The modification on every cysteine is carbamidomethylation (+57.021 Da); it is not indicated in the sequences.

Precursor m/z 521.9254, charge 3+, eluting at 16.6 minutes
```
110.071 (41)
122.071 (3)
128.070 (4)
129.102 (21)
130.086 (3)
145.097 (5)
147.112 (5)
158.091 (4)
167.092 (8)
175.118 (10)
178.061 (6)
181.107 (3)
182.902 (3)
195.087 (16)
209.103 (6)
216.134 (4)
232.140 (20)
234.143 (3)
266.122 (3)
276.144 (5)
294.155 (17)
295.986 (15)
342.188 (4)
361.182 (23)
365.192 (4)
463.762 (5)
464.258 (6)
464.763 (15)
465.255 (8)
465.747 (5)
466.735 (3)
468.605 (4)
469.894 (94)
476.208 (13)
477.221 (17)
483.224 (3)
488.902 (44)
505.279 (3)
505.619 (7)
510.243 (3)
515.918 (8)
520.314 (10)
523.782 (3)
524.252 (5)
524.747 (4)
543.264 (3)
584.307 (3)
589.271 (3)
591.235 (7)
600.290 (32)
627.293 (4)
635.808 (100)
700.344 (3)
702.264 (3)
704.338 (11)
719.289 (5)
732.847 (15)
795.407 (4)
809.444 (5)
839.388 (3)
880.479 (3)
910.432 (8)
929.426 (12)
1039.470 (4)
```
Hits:
* VGHANRPLQDDEGR: confident
Modifications: none; Elemental formula: C63H102N24O23; Calculated monoisotopic mass: 1562.7550 Da; Precursor mass error: -0.4 ppm; Source protein: U5 small nuclear ribonucleoprotein 200 kDa helicase (SNRNP200, O75643); Position in protein: 1688-1701; Neutral mass: 1562.754 Da
Fragment matches:
- y11^2, 635.808
- y12^3, 469.894
- y13^3, 488.902
- imm. H, 110.071
- y10^2, 600.290
- y3, 361.182
- a2, 129.102
- y2, 232.140
- b3, 294.155
- internal GH, 195.087
- y13^2, 732.847
- y4, 476.208
- y8, 929.426
- y12^2, 704.338
- y1, 175.118
- p-H2O^3, 515.918
- internal GH-CO, 167.092
- y5, 591.235
- internal HA, 209.103
- y6, 719.289
- b3-H2O, 276.144
- internal ANR, 342.188
- y11-NH3^2, 627.293
- b4, 365.192
- y1-NH3, 158.091
- internal GHA, 266.122
- internal HA-CO, 181.107
- y9^2, 543.264
- y6-NH3, 702.264

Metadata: The sample material stems from Homo sapiens. Sample conditions: strain: K562; treatment: none (nuclear proteome); extract: nuclear extract, FASP digest; method: label-free, SAX fractionation; fraction: SAX pH 11. How were the ions fragmented? By HCD.